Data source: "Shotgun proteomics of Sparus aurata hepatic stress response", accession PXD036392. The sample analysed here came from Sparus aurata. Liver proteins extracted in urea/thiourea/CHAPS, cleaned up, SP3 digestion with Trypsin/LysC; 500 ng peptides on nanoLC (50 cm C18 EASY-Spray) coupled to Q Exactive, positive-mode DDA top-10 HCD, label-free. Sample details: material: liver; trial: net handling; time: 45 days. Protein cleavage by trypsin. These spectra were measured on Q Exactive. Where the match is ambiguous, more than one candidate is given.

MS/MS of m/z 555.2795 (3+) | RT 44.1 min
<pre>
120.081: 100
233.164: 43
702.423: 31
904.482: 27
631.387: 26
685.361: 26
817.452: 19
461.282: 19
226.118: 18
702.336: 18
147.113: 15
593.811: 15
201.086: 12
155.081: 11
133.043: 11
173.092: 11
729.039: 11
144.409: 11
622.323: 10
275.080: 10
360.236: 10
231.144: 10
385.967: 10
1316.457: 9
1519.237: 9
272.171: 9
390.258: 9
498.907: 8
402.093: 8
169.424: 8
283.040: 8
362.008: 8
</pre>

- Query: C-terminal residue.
  K = lysine.

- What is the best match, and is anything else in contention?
  FLC[Carbamidomethyl]GGPQSDAGLTGRK
Confidence: 99%
Could also be: none found

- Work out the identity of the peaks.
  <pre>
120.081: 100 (immonium F)
233.164: 43 (a2+)
702.423: 31 (y7+)
904.482: 27 (y9+)
631.387: 26 (y6+)
685.361: 26 (unassigned)
817.452: 19 (y8+)
461.282: 19 (y4+)
226.118: 18 (internal PQ)
702.336: 18 (y14++)
147.113: 15 (y1+)
593.811: 15 (y12++)
201.086: 12 (unassigned)
155.081: 11 (internal GP)
133.043: 11 (immonium C(cam))
173.092: 11 (unassigned)
729.039: 11 (unassigned)
144.409: 11 (unassigned)
622.323: 10 (y13++)
275.080: 10 (internal C[Carbamidomethyl]GG)
360.236: 10 (y3+)
231.144: 10 (y4++)
385.967: 10 (unassigned)
1316.457: 9 (unassigned)
1519.237: 9 (unassigned)
272.171: 9 (unassigned)
390.258: 9 (unassigned)
498.907: 8 (unassigned)
402.093: 8 (unassigned)
169.424: 8 (unassigned)
283.040: 8 (unassigned)
362.008: 8 (unassigned)
</pre>